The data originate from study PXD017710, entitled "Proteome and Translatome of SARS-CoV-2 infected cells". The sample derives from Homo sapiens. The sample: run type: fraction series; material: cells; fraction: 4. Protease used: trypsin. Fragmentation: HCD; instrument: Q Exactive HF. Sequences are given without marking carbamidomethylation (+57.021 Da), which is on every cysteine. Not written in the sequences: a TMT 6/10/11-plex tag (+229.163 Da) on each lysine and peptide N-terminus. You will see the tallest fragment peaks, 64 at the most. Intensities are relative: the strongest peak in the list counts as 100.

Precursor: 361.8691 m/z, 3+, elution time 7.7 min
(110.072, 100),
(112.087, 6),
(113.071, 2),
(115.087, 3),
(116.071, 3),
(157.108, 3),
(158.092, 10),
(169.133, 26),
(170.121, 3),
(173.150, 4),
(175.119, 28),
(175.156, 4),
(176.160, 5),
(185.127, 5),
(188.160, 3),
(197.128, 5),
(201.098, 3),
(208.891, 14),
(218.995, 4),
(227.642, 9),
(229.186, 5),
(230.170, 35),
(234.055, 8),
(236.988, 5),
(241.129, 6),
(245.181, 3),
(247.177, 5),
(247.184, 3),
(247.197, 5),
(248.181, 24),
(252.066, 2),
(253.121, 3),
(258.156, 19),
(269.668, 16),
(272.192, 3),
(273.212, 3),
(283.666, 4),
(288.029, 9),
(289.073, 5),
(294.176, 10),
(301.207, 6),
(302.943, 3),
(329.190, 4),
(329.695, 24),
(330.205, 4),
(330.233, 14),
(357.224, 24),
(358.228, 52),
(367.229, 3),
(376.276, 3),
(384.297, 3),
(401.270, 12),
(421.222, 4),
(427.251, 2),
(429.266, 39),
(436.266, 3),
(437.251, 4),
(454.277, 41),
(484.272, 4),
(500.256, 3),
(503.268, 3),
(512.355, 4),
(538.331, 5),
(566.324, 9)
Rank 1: QAHPVM[+15.9949]R (prob. 85%)
Chemical formula: C43[13C]4H79N14[15N]O12S | Precursor mass error: -0.3 ppm | Bond coverage: 5 of 6 | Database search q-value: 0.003 | From protein: RRP12-like protein (RRP12, Q5JTH9) | Species: Homo sapiens | Stretches of unproven order: V5-M6
Explained peaks: 110.072 imm(H) | 112.087 imm(R-NH3) | 157.108 y1-H2O | 158.092 y1-NH3 | 169.133 int. PV-CO | 175.119 y1 | 197.128 int. PV | 230.170 tag ion | 258.156 y2-CH4SO | 283.666 b3++ | 330.233 a1 | 357.224 y3-CH4SO | 358.228 b1 | 401.270 a2 | 421.222 y3 | 429.266 b2 | 454.277 y4-CH4SO | 538.331 a3 | 566.324 b3